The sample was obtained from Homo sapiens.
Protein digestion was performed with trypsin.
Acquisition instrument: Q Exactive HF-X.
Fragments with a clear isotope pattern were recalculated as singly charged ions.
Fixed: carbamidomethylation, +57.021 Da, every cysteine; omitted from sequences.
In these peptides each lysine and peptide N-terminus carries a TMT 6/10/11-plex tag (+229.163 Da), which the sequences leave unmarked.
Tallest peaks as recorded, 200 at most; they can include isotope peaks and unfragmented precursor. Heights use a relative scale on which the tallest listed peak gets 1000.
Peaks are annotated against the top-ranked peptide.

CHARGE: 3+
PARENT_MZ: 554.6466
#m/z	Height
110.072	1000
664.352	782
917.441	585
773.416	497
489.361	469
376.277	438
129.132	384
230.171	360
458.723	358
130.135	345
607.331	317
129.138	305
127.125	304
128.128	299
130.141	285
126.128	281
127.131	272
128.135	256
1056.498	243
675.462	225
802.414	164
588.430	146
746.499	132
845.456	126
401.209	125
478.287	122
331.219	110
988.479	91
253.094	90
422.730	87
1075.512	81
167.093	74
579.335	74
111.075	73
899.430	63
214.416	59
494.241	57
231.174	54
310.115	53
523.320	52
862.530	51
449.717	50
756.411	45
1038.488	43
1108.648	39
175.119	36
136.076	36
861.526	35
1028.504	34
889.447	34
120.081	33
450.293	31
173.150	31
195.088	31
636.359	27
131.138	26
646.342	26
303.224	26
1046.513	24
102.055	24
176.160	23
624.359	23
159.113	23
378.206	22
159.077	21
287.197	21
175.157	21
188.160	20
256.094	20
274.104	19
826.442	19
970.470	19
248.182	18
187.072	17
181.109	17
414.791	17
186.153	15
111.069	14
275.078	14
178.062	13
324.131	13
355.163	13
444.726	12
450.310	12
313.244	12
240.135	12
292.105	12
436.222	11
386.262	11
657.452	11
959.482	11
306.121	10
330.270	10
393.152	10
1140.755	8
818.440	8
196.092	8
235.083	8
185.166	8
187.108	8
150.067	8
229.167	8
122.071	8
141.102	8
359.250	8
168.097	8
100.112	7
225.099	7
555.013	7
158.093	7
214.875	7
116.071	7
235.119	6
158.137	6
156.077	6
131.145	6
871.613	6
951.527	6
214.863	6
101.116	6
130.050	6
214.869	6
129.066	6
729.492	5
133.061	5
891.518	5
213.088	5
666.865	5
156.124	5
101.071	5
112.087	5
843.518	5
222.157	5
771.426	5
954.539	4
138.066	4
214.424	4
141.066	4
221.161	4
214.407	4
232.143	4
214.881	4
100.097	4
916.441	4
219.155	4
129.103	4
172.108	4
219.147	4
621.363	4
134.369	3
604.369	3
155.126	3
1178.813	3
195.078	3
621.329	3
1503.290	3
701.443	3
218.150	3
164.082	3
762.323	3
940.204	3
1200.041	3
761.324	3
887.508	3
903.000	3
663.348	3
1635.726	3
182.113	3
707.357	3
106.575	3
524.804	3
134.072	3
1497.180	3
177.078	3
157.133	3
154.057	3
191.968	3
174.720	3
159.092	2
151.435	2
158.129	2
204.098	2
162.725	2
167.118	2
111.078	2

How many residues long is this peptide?
A total of 11 residues.

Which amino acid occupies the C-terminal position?
K = lysine.

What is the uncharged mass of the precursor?
(m/z − 1.00728) × 3 = 1660.918 Da.

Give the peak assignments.
102.055 -> Imm-E | 110.072 -> Imm-H | 111.075 -> Imm-H 13C | 120.081 -> Imm-F | 126.128 -> reporter ion | 127.125 -> reporter ion | 127.131 -> reporter ion | 128.128 -> reporter ion | 128.135 -> reporter ion | 129.132 -> reporter ion | 129.138 -> reporter ion | 130.135 -> reporter ion | 130.141 -> reporter ion | 131.138 -> reporter ion | 131.145 -> reporter ion | 141.066 -> int. AS-H2O | 159.077 -> int. AS | 159.113 -> int. SV-CO | 167.093 -> int. GH-CO | 168.097 -> int. GH-CO 13C | 187.072 -> int. EG | 187.108 -> int. SV | 195.088 -> int. GH | 196.092 -> int. GH 13C | 225.099 -> int. HD-CO | 230.171 -> intact tag | 231.174 -> intact tag 13C | 253.094 -> int. HD | 256.094 -> int. DAS-H2O | 274.104 -> int. DAS | 303.224 -> a1+ | 306.121 -> int. EGH-H2O | 310.115 -> int. GHD | 324.131 -> int. EGH | 331.219 -> b1+ | 359.250 -> y1-NH3+ | 376.277 -> y1+ | 401.209 -> b5++ | 449.717 -> b6-H2O++ | 450.293 -> a2+ | 458.723 -> b6++ | 478.287 -> b2+ | 489.361 -> y2+ | 494.241 -> b7++ | 579.335 -> a3+ | 588.430 -> y3+ | 607.331 -> b3+ | 636.359 -> a4+ | 646.342 -> b4-H2O+ | 657.452 -> y4-H2O+ | 664.352 -> b4+ | 675.462 -> y4+ | 746.499 -> y5+ | 843.518 -> y6-H2O+ | 861.526 -> y6+ | 916.441 -> b6+ | 1056.498 -> b8-H2O+

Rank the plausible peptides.
* TFEGHDASVLK | near certain, 99%